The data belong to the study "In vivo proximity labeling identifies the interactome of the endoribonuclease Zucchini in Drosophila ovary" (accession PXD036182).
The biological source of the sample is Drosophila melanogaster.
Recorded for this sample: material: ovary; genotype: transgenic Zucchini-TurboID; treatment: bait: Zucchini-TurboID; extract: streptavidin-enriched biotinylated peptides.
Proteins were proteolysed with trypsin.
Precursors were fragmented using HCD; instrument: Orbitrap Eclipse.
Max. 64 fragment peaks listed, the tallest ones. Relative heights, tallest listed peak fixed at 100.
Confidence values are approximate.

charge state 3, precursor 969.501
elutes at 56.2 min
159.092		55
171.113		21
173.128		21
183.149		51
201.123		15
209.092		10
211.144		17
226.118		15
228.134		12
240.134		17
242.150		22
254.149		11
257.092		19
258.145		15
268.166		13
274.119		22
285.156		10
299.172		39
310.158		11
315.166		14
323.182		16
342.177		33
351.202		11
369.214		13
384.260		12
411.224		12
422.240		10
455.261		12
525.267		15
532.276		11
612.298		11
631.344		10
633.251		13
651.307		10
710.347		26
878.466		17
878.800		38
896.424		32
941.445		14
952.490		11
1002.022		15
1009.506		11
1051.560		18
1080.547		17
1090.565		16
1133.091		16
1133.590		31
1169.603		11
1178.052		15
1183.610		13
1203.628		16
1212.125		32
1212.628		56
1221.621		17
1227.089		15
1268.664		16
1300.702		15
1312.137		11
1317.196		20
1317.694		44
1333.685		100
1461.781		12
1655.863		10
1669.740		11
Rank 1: WSPLGTYVVTFH[+57.0215]KPGVAIWGGSSFQK - 0.85; or other - 0.15
Modifications: carbamidomethylation on H12
Formula: C139H200N34O35
Theoretical neutral mass: 2905.4915 Da
Share of listed intensity explained: 57%
Protein: Eukaryotic translation initiation factor 3 subunit B (eIF3b, Q0E940)
Protein's organism: Drosophila melanogaster
Order taken from the database: W1-S2, T10-F11, P14-V16, G20-S23, F24-K26
Ion assignments: 159.092: Imm-W, 228.134: int(GVA), 254.149: int(PGV), 258.145: y2-NH3, 268.166: int(PLG), 274.119: b2, 369.214: int(PLGT), 422.240: y3, 532.276: int(PLGTY), 631.344: int(PLGTYV), 710.347: y7, 878.466: y24^3, 878.800: y24^3+i, 896.424: y8, 952.490: y17^2, 1002.022: y18^2, 1009.506: y9, 1051.560: y19^2, 1080.547: y10, 1090.565: b19-NH3^2, 1133.091: y20^2, 1133.590: y20^2+i, 1183.610: y21^2, 1212.125: y22^2, 1212.628: y22^2+i, 1268.664: y23^2, 1317.196: y24^2, 1317.694: y24^2+i, 1333.685: y13, 1461.781: y14, 1655.863: y15